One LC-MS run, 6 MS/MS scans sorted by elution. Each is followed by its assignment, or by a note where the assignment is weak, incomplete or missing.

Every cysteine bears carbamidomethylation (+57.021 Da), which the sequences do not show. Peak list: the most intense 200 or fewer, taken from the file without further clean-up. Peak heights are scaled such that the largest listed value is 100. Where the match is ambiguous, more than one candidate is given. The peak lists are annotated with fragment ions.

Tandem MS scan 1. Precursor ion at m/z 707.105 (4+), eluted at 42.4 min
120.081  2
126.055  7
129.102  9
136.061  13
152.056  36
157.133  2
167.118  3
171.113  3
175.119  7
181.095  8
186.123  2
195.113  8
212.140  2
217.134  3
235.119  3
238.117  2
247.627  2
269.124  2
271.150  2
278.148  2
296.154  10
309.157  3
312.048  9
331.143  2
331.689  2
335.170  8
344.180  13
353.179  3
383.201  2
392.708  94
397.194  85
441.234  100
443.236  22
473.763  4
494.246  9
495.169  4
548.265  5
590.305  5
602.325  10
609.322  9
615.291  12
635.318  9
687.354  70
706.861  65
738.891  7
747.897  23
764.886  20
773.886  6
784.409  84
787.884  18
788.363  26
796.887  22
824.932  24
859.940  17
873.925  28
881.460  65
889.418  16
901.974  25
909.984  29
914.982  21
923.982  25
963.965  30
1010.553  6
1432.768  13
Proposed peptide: none found

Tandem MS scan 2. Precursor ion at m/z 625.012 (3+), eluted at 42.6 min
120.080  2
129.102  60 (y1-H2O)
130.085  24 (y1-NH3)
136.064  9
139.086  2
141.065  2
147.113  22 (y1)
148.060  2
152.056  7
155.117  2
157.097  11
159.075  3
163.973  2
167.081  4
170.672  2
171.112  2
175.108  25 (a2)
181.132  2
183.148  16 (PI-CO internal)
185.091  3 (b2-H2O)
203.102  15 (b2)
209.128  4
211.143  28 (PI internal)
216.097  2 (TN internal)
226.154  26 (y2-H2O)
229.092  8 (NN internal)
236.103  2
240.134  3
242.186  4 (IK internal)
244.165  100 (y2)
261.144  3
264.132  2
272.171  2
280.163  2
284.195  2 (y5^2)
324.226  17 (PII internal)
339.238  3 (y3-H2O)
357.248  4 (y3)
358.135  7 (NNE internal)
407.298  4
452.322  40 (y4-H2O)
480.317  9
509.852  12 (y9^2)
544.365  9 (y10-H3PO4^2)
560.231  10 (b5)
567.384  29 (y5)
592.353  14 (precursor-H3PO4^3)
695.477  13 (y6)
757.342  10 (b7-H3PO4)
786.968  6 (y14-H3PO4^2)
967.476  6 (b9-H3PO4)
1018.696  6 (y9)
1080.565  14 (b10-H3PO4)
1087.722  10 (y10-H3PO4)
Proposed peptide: TTNNEKS[Phospho]PIIKPLIPK - confident, 99%
Molecular formula: C81H142N21O27P
Explained intensity: 87%

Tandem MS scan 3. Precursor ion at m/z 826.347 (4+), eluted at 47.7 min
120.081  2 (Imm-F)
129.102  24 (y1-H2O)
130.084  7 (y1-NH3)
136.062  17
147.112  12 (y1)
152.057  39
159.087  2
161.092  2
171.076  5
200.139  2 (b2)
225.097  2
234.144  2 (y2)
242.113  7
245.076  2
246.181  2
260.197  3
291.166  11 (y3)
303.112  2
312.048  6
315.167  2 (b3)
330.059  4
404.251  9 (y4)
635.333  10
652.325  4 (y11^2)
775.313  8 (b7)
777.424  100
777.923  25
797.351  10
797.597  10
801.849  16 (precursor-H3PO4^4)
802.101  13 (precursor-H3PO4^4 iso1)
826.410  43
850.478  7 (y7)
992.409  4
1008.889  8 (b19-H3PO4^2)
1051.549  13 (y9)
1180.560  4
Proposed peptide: KADEESDSQMS[Phospho]PSHSSTDDHSNWFIIGSK - tentative, 50% / KADEESDSQMSPS[Phospho]HSSTDDHSNWFIIGSK - doubtful, 10% / KADEESDSQMSPSHS[Phospho]STDDHSNWFIIGSK - doubtful, 10% / KADEESDSQMSPSHSS[Phospho]TDDHSNWFIIGSK - doubtful, 10%

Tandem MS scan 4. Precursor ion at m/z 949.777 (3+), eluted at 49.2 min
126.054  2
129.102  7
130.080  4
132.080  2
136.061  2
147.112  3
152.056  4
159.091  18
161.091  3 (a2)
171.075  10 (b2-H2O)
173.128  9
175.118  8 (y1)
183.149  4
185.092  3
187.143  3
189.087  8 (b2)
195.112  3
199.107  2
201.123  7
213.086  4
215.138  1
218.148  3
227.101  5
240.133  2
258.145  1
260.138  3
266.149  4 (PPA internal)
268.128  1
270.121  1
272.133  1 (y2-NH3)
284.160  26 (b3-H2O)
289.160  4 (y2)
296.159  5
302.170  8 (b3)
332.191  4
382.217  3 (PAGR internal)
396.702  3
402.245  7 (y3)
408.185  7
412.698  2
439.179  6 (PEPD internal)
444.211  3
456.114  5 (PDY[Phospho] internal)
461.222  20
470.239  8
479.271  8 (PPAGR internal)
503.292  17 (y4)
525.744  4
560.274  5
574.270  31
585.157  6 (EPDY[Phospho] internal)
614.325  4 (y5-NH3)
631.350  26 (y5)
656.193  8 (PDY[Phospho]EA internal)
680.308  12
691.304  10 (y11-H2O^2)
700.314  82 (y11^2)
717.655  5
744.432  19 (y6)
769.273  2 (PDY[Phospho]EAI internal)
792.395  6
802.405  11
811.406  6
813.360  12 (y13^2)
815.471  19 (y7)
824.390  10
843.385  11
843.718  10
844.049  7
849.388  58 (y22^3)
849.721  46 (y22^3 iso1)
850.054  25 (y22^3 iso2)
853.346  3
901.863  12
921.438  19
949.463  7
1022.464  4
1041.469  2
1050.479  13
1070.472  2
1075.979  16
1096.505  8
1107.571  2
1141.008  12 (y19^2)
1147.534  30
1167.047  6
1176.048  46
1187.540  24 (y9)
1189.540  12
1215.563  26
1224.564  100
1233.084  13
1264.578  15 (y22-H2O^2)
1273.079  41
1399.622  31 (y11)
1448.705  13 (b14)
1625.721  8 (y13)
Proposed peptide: STLPPAGRPSEEPEPDY[Phospho]EAIQTLNR - confident, 99%
Molecular formula: C119H188N33O46P
Explained intensity: 46%
Cleavage: one end was not made by the enzyme

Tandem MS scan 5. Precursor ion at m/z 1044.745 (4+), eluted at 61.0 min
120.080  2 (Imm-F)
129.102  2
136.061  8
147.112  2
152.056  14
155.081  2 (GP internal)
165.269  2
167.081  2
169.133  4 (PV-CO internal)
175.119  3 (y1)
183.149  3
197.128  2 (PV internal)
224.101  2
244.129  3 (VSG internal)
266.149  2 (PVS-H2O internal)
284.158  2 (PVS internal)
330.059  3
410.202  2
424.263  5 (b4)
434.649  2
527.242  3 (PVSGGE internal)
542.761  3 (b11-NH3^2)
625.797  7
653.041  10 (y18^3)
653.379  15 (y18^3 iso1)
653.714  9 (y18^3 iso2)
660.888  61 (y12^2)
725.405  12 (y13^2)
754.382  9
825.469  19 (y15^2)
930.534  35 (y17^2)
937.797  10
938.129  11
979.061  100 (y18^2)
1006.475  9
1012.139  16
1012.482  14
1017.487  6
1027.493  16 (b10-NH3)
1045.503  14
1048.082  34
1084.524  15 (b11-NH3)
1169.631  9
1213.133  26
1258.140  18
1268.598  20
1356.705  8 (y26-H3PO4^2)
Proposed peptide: RGPLSQNGSFGPS[Phospho]PVSGGECS[Phospho]PPLTVEPPVRPLSATLNR isolated at M+1 - doubtful, 25% / RGPLS[Phospho]QN[Deamidated]GS[Phospho]FGPSPVSGGECSPPLTVEPPVRPLSATLNR - doubtful, 15% / RGPLSQNGSFGPS[Phospho]PVS[Phospho]GGECSPPLTVEPPVRPLSATLNR isolated at M+1 - doubtful, 5% / RGPLS[Phospho]QNGSFGPSPVSGGECS[Phospho]PPLTVEPPVRPLSATLNR isolated at M+1 - doubtful, 5%

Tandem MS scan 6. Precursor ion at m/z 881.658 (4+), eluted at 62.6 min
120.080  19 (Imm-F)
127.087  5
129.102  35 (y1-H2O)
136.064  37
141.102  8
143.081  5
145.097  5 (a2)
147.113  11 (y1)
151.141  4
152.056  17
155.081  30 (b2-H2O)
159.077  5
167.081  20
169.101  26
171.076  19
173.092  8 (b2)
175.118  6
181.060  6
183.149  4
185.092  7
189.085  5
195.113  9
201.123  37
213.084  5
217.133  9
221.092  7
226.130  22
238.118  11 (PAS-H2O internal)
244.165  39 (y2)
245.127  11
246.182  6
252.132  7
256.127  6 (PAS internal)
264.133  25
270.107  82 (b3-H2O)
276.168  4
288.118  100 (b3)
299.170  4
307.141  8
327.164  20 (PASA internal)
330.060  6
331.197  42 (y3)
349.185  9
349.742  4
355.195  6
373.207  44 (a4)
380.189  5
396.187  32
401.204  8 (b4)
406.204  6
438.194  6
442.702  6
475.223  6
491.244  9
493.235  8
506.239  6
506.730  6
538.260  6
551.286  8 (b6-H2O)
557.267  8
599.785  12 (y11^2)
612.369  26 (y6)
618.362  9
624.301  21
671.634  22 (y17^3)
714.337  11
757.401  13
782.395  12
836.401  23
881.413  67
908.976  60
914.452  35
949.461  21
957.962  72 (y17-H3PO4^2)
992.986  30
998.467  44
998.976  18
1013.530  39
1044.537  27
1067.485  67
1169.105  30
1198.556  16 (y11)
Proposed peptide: ATDIPASAS[Phospho]PPPVAGVPFFKQS[Phospho]PGHQS[Phospho]PLASPK - leaning, 75% / ATDIPAS[Phospho]ASPPPVAGVPFFKQS[Phospho]PGHQS[Phospho]PLASPK - doubtful, 10%

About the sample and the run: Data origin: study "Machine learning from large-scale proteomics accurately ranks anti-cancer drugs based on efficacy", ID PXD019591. Source species: Homo sapiens. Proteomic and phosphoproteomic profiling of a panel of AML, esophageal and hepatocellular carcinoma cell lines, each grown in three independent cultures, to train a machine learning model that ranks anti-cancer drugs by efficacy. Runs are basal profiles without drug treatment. Recorded for this sample: material: cancer cell line. Proteins were digested with trypsin. The spectra were recorded on Q Exactive Plus.